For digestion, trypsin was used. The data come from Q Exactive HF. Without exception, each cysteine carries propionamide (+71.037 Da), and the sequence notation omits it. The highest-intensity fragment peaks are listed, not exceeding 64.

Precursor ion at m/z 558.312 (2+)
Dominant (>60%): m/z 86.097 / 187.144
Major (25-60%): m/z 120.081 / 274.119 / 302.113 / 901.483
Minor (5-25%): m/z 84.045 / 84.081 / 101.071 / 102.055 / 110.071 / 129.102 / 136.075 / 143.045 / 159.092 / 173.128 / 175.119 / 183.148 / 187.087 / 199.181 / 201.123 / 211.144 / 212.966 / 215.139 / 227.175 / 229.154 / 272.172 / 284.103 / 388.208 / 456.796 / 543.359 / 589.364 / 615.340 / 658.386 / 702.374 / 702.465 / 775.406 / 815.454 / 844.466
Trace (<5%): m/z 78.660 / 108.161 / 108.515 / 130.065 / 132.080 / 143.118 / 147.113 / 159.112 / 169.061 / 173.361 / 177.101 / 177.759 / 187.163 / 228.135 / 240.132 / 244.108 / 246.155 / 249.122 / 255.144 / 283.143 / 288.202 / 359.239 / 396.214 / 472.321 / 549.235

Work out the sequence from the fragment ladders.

Precursor m/z 558.312, charge 2+, neutral mass 1114.609 Da.

Reading the y ions from the C-terminus, with water plus a proton (19.018) as the start:
y1 175.119: +156.101 = R
y2 246.155: +71.036 = A
y3 359.239: +113.084 = L/I
y4 472.321: +113.082 = L/I
y5 543.359: +71.038 = A
y6 658.386: +115.027 = D
y7 844.466: +186.080 = W
y8 901.483: +57.017 = G
Beyond the last y ion, up to the whole peptide (MH+): 214.13 = a gap that may be L/I + T (this step gives no order)

That gives [214.13]GWDALLAR; these steps do not settle the rest. Any L could be I.

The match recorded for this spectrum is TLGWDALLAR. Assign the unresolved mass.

The gap of 214.13 is TL, calculated 214.132.
Whole peptide: calculated 1114.613 Da, measured 1114.609.

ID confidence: high, 99%
Peak identities:
L/I immonium 86.097
W immonium 159.092
y1 175.119
a2 187.144
LL-CO internal 199.181
b2 215.139
LL internal 227.175
GW internal 244.108
y2 246.155
WD-CO internal 274.119
WD internal 302.113
y3 359.239
y4 472.321
y5 543.359
y6 658.386
y7 844.466
y8 901.483